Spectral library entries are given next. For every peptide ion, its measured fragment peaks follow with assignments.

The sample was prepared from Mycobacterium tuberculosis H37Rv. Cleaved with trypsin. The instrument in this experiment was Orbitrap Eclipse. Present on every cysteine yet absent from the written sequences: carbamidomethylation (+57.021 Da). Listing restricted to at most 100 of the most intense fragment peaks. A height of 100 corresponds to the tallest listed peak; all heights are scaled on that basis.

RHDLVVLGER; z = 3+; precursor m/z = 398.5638
409.196 100 (b3)
120.081 80
522.280 71 (b4)
474.269 59 (y4)
573.338 53 (y5)
175.119 45 (y1)
361.184 42 (y3)
621.348 41 (b5)
205.101 31 (b3^2)
110.071 24 (imm. H)
390.176 23
593.352 20 (a5)
340.208 20
136.076 19
344.671 19
176.107 19
542.351 16
541.349 16
261.643 15 (b4^2)
679.409 15
344.158 15 (y3-NH3)
129.102 14
173.129 12
678.408 11
334.642 11
158.093 11 (y1-NH3)
458.310 10
668.275 10
692.427 10 (a6)
372.707 10
185.165 9 (int LV-CO)
457.242 9 (y4-NH3)
339.709 9
247.646 8
326.149 7
672.398 7
520.298 7
720.411 7 (b6)
204.135 7
337.209 6
297.180 6
221.104 6
372.207 6
389.686 6
187.071 6 (int GE)
221.129 6
294.169 6 (b2)
289.137 6
257.160 6
459.235 5
284.125 5
276.171 5
274.188 5
519.296 5 (y9^2)
494.287 5 (a4)
130.086 5
392.171 5 (b3-NH3)
304.850 5
693.420 5
269.125 5
779.467 5
360.092 5
387.273 5
159.077 4 (int GE-CO)
607.349 4
704.947 4
505.274 4
570.345 4
175.106 4
156.065 4
250.163 4
133.590 4
141.102 4
330.108 4
147.588 4 (b2^2)
159.092 4
287.137 4 (y2-NH3)
116.071 4
171.149 4
345.166 4
213.160 4 (int LV)
311.195 4
183.151 3
390.684 3
158.945 3
171.112 3 (int LG)
139.098 3
140.780 3
112.087 3 (imm. R-NH3)
115.671 2
136.066 2
Probability correct: 99%

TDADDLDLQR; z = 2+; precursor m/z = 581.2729
945.467 100 (y8)
217.082 79 (b2)
874.428 68 (y7)
759.401 65 (y6)
531.289 56 (y4)
644.373 53 (y5)
416.263 48 (y3)
617.290 45
171.076 35
175.119 33 (y1)
189.087 33 (a2)
1060.496 22 (y9)
129.066 19
159.076 17
181.663 16
302.100 13 (int DAD)
286.150 13 (y2-NH3)
722.408 13
288.118 11 (b3)
193.134 11
857.414 11
173.091 10
303.177 10 (y2)
553.259 9
1038.560 8
537.291 8
741.374 8
147.112 8
269.126 8
572.290 8
296.184 8
520.236 7
358.125 7
141.066 7
129.102 7
216.419 7
496.818 7
199.071 7 (b2-H2O)
178.053 6
166.135 6
110.071 5
120.081 5
130.086 5
145.133 5
Probability correct: 99%

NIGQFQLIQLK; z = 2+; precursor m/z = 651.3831
200.140 100 (a2)
1074.631 77 (y9)
870.422 46
889.551 28 (y7)
228.135 22 (b2)
388.257 16 (y3)
501.341 16 (y4)
185.165 14
834.904 12
742.484 12 (y6)
155.118 11
614.426 11 (y5)
641.304 10
183.113 9
371.231 9 (y3-NH3)
954.484 8
370.246 8 (y3-H2O)
687.385 8
574.301 7
260.198 7 (y2)
886.516 7
213.160 7
1057.603 6 (y9-NH3)
1017.608 6 (y8)
1197.698 6
725.459 6 (y6-NH3)
927.469 6
120.081 5 (imm. F)
141.102 5
186.087 5 (int GQ)
147.113 5 (y1)
355.236 5 (int QLI)
389.219 5 (int FQL)
1198.683 5
276.135 5 (int QF)
322.189 5
787.398 5
285.157 4 (b3)
169.134 4
1281.592 4
670.359 4
926.964 4
242.150 4 (int QL)
175.119 4
197.128 4
754.388 4
587.290 4
928.522 4
341.020 4
129.102 3 (y1-H2O)
328.170 3
508.251 3
211.108 3 (b2-NH3)
770.877 3
299.172 3 (int IGQ)
815.439 3
1000.574 3
181.659 3
630.360 3
607.318 3
302.183 3
207.113 3
284.161 3
857.430 3
798.412 3
309.157 3
130.086 3 (y1-NH3)
677.841 3
784.398 3 (b7-NH3)
557.278 3
861.916 3
461.217 3 (int GQFQ)
669.378 3
712.445 3
359.029 3
520.297 2
801.434 2 (b7)
187.145 2
387.168 2
201.123 2
413.216 2 (b4)
268.131 2 (b3-NH3)
556.283 2
333.157 2 (int GQF)
986.449 2
396.190 2 (b4-NH3)
867.437 2
883.438 2
119.401 2
169.061 2
599.373 2
806.888 2
226.119 2
560.282 2 (b5)
697.366 2
625.346 2
119.410 2
724.471 2
129.066 2
861.422 2
Probability correct: 99%

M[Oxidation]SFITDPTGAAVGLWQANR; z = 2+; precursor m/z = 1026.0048
1340.706 100 (y13)
382.144 44 (b3)
235.075 43 (b2)
844.443 26 (y7)
1014.548 17 (y9)
1142.606 16 (y11)
943.511 14 (y8)
1455.735 12 (y14)
674.338 12 (y5)
1556.777 12 (y15)
120.081 10 (imm. F)
467.233 9 (a4)
488.259 9 (y4)
495.229 8 (b4)
599.354 7
364.133 7 (b3-H2O)
1085.583 7 (y10)
318.146 6 (b3-CH4SO)
1243.653 6 (y12)
233.165 6 (int FI-CO)
360.199 5 (y3)
711.305 5 (b6)
354.149 5 (a3)
1323.689 4 (y13-NH3)
175.119 4 (y1)
477.230 4
827.435 4
787.419 4 (y6)
1322.689 3 (y13-H2O)
693.291 3 (b6-H2O)
431.229 3 (b4-CH4SO)
670.854 3 (y13^2)
578.265 3 (b5-H2O)
1187.570 3
300.135 3
596.279 3 (b5)
1484.690 3
217.064 3 (b2-H2O)
289.163 3 (y2)
148.964 3
181.652 3
1669.866 3 (y16)
207.080 2 (a2)
344.199 2 (int FIT-H2O)
336.137 2
990.506 2
171.076 2 (b2-CH4SO)
1086.571 2
1037.466 2 (b10)
261.160 2 (int FI)
215.139 2 (int IT)
398.206 2 (int PTGAA)
629.296 2
181.672 2
459.226 2
148.978 2
149.077 2
348.189 2 (int SFI)
327.165 2 (int PTGA)
675.354 1
657.318 1
260.103 1
471.229 1 (y4-NH3)
564.270 1
697.386 1
1324.647 1
449.225 1
1045.527 1
1103.587 1
362.208 1 (int FIT)
497.267 1
153.066 1
513.231 1
298.142 1
201.123 1
803.408 1
290.113 1
790.357 1
1249.613 1
523.995 1
272.102 1
694.286 1
465.178 1
Probability correct: 99%